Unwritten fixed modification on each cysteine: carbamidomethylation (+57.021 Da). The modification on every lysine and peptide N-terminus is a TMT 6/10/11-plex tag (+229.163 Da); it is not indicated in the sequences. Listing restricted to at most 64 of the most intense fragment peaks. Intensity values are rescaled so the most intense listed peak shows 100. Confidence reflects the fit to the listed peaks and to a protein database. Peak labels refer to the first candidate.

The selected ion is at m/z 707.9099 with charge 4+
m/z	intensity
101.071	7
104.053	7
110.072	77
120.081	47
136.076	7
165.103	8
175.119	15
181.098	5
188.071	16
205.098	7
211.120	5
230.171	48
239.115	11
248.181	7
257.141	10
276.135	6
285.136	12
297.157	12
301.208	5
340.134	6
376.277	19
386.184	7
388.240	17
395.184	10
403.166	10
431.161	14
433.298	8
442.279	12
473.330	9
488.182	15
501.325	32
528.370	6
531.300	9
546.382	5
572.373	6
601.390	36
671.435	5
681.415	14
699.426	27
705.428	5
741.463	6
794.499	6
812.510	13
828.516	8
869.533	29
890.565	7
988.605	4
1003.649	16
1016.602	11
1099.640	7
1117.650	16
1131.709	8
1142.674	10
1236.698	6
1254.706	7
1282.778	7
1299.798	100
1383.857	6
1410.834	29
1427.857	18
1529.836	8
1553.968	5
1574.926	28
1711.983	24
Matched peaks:
175.119,y1
890.565,y6
1003.649,y7
1131.709,y8
1299.798,y10
1427.857,y11
1574.926,y12
1711.983,y13
301.208,b1
388.240,b2
501.325,b3
699.426,b5
812.510,b6
869.533,b7
1016.602,b8
1117.650,b9
1254.706,b10
1529.836,b12
572.373,y3-NH3
1282.778,y10-NH3
1410.834,y11-NH3
705.428,y11-H2O++
681.415,b5-H2O
794.499,b6-H2O
1099.640,b9-H2O
1236.698,b10-H2O
473.330,a3
671.435,a5
988.605,a8
205.098,int(GF)
211.120,int(TH-CO)
239.115,int(TH)
257.141,int(HF-CO)
276.135,int(FQ)
285.136,int(HF)
297.157,int(QPA)
386.184,int(FTH)
101.071,Imm-Q
110.072,Imm-H
120.081,Imm-F
230.171,tag ion
Putative peptide: ASLPTLGFTHFQPAQLTTVGKR - 0.99
Elemental formula: C124[13C]8H212N32[15N]2O34 | Calculated monoisotopic mass: 2827.6114 Da | Mass error: -0.3 ppm | Bonds covered: 15 of 21 | From protein: Adenylosuccinate lyase (ADSL, P30566) | Residues: 150-171 | Protein's organism: Homo sapiens | Precursor neutral mass: 2827.610 Da | Order not shown by the fragments: P4-T5, P13-A14, T17-K21

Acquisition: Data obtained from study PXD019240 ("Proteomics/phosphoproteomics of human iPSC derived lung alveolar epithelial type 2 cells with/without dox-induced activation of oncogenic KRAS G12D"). The sample originates from Homo sapiens. The sample: strain: iPSC line with NKX2-1 GFP and SFTPC tdTomato reporters; material: iPSC-derived alveolar epithelial type 2 cells; genotype: doxycycline-inducible KRAS G12D in AAVS1; extract: whole proteome; tmt mix: doxycycline vs vehicle. Proteins were proteolysed with trypsin. MS/MS acquired on Q Exactive HF-X. Fragment m/z values are singly charged equivalents where a charge could be assigned, and as recorded otherwise.